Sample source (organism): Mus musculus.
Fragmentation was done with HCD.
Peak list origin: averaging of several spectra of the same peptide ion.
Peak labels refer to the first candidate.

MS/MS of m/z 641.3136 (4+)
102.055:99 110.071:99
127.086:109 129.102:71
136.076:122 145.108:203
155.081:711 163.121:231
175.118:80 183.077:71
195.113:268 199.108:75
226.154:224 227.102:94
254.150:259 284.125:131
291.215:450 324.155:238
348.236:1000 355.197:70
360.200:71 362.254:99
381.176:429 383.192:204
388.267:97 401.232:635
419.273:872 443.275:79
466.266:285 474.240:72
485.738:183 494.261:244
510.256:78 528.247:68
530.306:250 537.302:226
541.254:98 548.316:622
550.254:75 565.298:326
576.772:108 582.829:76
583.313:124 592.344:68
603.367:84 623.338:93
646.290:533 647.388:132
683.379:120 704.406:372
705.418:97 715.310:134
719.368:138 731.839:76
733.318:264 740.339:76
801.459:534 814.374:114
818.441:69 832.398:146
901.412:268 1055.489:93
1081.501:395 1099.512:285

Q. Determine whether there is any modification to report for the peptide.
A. Yes. What should be reported: an iTRAQ 4-plex tag on the N-terminus, phosphorylation on S9 and an iTRAQ 4-plex tag on K24.

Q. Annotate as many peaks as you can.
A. 291.215 y1; 348.236 y2; 419.273 y3; 548.316 y4; 647.388 y5; 704.406 y6; 801.459 y7; 401.232 y7++; 683.379 y13++; 360.200 b2; 474.240 b4; 646.290 b6; 733.318 b7; 832.398 b8; 530.306 y4-H2O; 715.310 b7-H2O; 814.374 b8-H2O; 901.412 b9-H3PO4; 1099.512 b11-H3PO4; 127.086 int PG-CO; 155.081 int PG; 195.113 int PP; 199.108 int PT; 227.102 int PE; 254.150 int PGV; 284.125 int PEG; 324.155 int PPE; 381.176 int PPEG; 383.192 int PGVE; 494.261 int PPEGL; 565.298 int PPEGLA; 102.055 E immonium; 145.108 cleaved tag; 705.418 y6 iso1

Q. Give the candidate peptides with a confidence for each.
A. [iTRAQ4plex]-SQGGGDSVS[Phospho]PTPPEGLAPGVEAGK[iTRAQ4plex]
Est. probability: 90%
Other candidates: [iTRAQ4plex]-SQGGGDSVSPT[Phospho]PPEGLAPGVEAGK[iTRAQ4plex], probability 10%

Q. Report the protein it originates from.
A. Active breakpoint cluster region-related protein (Abr, Q5SSL4), residues 64 to 87.